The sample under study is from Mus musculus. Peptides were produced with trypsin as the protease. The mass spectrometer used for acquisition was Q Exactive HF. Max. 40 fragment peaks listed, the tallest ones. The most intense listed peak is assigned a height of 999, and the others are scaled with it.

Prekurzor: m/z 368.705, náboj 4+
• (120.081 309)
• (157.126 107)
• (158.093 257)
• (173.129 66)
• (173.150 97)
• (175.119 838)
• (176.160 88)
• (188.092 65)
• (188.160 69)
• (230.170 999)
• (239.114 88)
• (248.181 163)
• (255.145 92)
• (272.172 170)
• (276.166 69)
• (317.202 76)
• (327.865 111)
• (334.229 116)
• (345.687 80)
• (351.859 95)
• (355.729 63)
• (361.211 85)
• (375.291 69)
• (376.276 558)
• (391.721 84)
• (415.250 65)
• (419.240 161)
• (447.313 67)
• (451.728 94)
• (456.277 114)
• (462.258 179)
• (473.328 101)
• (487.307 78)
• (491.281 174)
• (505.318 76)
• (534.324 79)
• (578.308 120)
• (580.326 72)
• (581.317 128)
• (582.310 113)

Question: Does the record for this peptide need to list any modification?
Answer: Yes, it bears a TMT 6/10/11-plex tag on the N-terminus.

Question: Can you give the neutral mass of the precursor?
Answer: 1470.791 Da, from (m/z − 1.00728) × 4.

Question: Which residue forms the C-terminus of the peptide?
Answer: Arginine (R)

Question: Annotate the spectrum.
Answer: 120.081 is immonium F | 158.093 is y1-17 | 175.119 is y1 | 230.170 is whole tag | 255.145 is y2-17 | 272.172 is y2 | 317.202 is b1 | 345.687 is y5^2 | 351.859 is b7^3 | 391.721 is b5^2 | 419.240 is y3 | 451.728 is y7^2 | 456.277 is b2-17 | 578.308 is y9^2

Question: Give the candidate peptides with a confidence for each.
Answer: (tmt)-SRPPDRDFPR (almost certain, 99%)

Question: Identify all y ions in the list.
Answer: y1, y2, y3, y5, y7 and y9.

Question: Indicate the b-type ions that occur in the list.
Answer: b1, b5 and b7.

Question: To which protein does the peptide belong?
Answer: Serine hydrolase BPHL (Bphl, Q8R164), residues 102 to 111.